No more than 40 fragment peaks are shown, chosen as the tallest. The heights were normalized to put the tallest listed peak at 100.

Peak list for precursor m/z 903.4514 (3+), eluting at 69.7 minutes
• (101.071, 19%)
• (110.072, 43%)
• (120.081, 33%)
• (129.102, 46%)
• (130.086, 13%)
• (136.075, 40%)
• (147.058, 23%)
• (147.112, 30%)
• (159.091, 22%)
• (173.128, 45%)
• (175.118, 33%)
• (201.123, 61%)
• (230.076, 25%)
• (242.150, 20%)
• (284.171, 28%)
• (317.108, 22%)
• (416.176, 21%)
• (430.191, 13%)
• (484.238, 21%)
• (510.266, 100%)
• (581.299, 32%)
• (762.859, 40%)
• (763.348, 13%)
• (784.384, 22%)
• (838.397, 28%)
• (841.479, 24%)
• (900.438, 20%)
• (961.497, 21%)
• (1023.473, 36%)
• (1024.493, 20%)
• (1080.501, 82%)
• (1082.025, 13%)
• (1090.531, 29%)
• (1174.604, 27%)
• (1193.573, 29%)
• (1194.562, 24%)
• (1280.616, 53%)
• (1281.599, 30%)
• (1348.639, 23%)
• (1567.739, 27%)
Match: LSNN[Deamidated]VEELLQSSLSLGGQEQAPEHK
How sure: 55%
Not ruled out: LSN[Deamidated]NVEELLQSSLSLGGQEQAPEHK, probability 40%
Same sequence; the site is what is uncertain.
From protein: Acrosin-binding protein (ACRBP, Q8NEB7)
Fragment matches for the leading candidate: 101.07 immonium Q | 110.07 immonium H | 129.10 y1-H2O | 130.09 y1-NH3 | 147.11 y1 | 173.13 a2 | 201.12 b2 | 230.08 int. NN[Deamidated] | 242.15 int. LQ | 284.17 y2 | 317.11 int. SNN[Deamidated] | 416.18 int. SNN[Deamidated]V | 430.19 b4 | 510.27 y4 | 581.30 y5 | 784.38 y15++ | 838.40 y7 | 900.44 b8 | 961.50 y18++ | 1023.47 y9 | 1080.50 y10 | 1082.03 y20-NH3++ | 1090.53 y20++ | 1193.57 y11 | 1280.62 y12 | 1281.60 b24++

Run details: The sample analysed here came from Homo sapiens. The digest was prepared with trypsin. MS/MS fragmentation: HCD.